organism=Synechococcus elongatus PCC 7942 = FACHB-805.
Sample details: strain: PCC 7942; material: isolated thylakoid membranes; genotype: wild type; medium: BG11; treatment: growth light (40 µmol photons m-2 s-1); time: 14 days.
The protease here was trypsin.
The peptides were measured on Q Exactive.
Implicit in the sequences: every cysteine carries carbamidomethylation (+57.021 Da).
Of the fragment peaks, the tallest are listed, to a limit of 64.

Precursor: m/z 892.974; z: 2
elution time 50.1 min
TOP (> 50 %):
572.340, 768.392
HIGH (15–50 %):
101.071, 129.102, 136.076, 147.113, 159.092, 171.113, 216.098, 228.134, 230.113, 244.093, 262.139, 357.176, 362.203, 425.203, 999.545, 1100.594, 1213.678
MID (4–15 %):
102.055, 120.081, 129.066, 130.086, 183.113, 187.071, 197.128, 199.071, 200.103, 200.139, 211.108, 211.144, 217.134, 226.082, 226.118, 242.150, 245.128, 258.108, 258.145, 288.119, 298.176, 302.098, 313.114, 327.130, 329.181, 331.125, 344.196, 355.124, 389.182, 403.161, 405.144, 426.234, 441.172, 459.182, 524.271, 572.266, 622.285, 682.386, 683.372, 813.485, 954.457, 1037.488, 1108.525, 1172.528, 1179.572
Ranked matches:
1. INESQLTGELQPLSQK: confident
Monoisotopic mass: 1783.9316 Da | Intensity explained: 66% | Neutral mass: 1783.933 Da | Order not shown by the fragments: I1-N2, S4-Q5, G8-E9, L10-Q11, P12-L13, S14-Q15
Ions assigned: [(147.113, "y1"), (362.203, "y3"), (572.340, "y5"), (813.485, "y7"), (999.545, "y9"), (1100.594, "y10"), (1213.678, "y11"), (228.134, "b2"), (357.176, "b3"), (572.266, "b5"), (129.102, "y1-H2O"), (130.086, "y1-NH3"), (258.145, "y2-NH3"), (344.196, "y3-H2O"), (682.386, "y6-H2O"), (683.372, "y6-NH3"), (211.108, "b2-NH3"), (768.392, "b7-H2O"), (954.457, "b9-H2O"), (200.139, "a2"), (329.181, "a3"), (187.071, "internal GE"), (211.144, "internal PL"), (216.098, "internal SQ"), (226.082, "internal NE-H2O"), (226.118, "internal QP"), (242.150, "internal QL"), (244.093, "internal NE"), (288.119, "internal TGE"), (298.176, "internal PLS"), (313.114, "internal NES-H2O"), (331.125, "internal NES"), (426.234, "internal QPLS"), (459.182, "internal NESQ"), (101.071, "immonium Q"), (102.055, "immonium E")]